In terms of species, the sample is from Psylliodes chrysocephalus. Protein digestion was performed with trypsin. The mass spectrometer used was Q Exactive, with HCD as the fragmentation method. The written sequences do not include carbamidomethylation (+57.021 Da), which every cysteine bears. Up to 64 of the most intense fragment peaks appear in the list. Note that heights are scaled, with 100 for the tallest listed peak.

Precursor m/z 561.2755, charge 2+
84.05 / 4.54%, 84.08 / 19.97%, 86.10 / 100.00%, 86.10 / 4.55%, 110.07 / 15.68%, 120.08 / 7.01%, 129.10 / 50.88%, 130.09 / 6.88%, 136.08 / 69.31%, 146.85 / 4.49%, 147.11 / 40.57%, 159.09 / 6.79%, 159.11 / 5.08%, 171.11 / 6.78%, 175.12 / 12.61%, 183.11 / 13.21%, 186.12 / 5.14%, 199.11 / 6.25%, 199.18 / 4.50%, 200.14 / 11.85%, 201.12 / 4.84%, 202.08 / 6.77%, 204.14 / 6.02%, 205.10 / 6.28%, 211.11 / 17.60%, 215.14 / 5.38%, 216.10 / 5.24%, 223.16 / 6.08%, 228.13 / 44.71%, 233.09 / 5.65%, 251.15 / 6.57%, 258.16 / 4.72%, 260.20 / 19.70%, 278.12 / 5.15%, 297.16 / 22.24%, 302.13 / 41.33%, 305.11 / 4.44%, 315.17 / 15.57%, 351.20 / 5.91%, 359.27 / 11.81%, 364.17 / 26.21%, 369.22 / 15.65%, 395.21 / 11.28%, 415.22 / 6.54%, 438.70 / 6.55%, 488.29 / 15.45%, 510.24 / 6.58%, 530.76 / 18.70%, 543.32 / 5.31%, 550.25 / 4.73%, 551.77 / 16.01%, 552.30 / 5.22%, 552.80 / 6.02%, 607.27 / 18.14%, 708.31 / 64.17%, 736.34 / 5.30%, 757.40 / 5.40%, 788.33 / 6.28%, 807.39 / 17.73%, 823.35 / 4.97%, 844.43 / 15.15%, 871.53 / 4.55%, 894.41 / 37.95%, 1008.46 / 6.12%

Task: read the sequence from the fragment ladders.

The 2+ precursor ion, m/z 561.2755, has neutral mass 1120.536 Da.

y ladder, read from the C-terminal end, beginning with water plus a proton (19.018):
y1 147.11: +128.09 = K
y2 204.14: +57.03 = G
y3 364.17: +160.03 = C(+57.02)
y4 550.25: +186.08 = W
y5 607.27: +57.02 = G
y6 708.31: +101.04 = T
y7 807.39: +99.08 = V
y8 894.41: +87.02 = S
y9 1008.46: +114.05 = N
Subtracting the last y ion from MH+: 113.08 = L/I

b ladder, read from the N-terminal end, beginning with a proton (1.007):
b2 228.13: +227.12 = possibly A + R, or L/I + N, or Q + V (order not shown)
b3 315.17: +87.04 = S

It matches LNSVTGWCGK, which is 1120.534 Da by calculation. Caveat: nothing in these steps tells L from I.

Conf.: 0.99
Fragment assignments:
84.08  imm(K-NH3)
86.10  imm(L/I)
129.10  y1-H2O
130.09  y1-NH3
147.11  y1
159.09  imm(W)
183.11  internal VT-H2O
186.12  y2-H2O
200.14  a2
201.12  internal VT
202.08  internal NS
204.14  y2
211.11  b2-NH3
228.13  b2
297.16  b3-H2O
315.17  b3
364.17  y3
438.70  y8-H2O 2+
550.25  y4
607.27  y5
708.31  y6
807.39  y7
894.41  y8
1008.46  y9